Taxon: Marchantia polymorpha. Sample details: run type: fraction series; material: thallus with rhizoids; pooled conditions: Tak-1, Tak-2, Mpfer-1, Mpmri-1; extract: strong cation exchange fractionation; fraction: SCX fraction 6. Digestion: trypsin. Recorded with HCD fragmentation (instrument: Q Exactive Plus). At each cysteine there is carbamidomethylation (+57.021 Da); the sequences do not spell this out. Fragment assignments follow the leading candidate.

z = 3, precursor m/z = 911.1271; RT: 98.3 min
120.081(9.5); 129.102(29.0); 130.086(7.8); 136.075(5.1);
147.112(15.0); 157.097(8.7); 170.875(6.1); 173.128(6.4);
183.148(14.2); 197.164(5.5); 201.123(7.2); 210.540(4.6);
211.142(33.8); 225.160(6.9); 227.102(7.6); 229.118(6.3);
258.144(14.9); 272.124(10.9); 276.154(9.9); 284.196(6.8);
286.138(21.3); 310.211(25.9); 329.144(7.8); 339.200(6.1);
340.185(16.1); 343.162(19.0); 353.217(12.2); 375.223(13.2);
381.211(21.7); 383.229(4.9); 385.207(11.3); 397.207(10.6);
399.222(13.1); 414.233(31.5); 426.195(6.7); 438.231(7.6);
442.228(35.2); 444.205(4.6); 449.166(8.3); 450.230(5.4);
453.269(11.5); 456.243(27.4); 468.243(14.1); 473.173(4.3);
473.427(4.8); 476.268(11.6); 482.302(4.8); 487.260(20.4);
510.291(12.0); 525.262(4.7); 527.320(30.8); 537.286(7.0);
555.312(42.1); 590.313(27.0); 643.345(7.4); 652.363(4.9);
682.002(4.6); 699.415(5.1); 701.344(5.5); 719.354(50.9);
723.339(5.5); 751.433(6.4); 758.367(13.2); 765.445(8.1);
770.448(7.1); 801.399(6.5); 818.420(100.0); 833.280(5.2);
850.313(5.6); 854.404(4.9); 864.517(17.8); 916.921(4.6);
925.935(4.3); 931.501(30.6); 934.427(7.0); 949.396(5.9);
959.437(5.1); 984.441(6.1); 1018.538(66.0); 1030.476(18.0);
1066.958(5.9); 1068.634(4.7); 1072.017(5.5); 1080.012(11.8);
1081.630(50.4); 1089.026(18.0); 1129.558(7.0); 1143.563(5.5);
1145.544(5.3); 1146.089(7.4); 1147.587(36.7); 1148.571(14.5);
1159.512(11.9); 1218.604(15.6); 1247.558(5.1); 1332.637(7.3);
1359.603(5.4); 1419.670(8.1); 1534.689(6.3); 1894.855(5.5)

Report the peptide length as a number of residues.
A total of 26 residues.

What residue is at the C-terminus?
Lysine [K].

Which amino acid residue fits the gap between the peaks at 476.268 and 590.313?
Between the peaks lies a gap of 114.045, matching asparagine (N), for which the residue mass is 114.043.

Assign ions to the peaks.
ion	m/z
y1	147.112
y2	276.154
y3	375.223
y4	476.268
y5	590.313
y6	719.354
y7	818.420
y8	931.501
y9	1018.538
y10	1147.587
y11	1218.604
y17^2+	934.427
y20^2+	1089.026
b2	157.097
b3	272.124
b4	329.144
b5	442.228
b6	555.312
b7	652.363
b8	765.445
b9	864.517
y1-NH3	130.086
y2-H2O	258.144
y6-H2O	701.344
y7-NH3	801.399
y10-H2O	1129.558
y20-H2O^2+	1080.012
a2	129.102
a5	414.233
a6	527.320
internal-SI-CO	173.128
internal-LP-CO	183.148
internal-SI	201.123
internal-LP	211.142
internal-VE	229.118
internal-GLL	284.196
internal-DGL	286.138
internal-PLV	310.211
internal-VEN	343.162
internal-VDGL	385.207
internal-DGLL	399.222
internal-VENT	444.205
internal-FGED	449.166
internal-IVEN	456.243
internal-PLVFGE	643.345
Imm-F	120.081

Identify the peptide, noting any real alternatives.
GVDGLLPLVFGEDSNAESIVENTVEK (0.99)

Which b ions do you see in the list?
b2, b3, b4, b5, b6, b7, b8 and b9.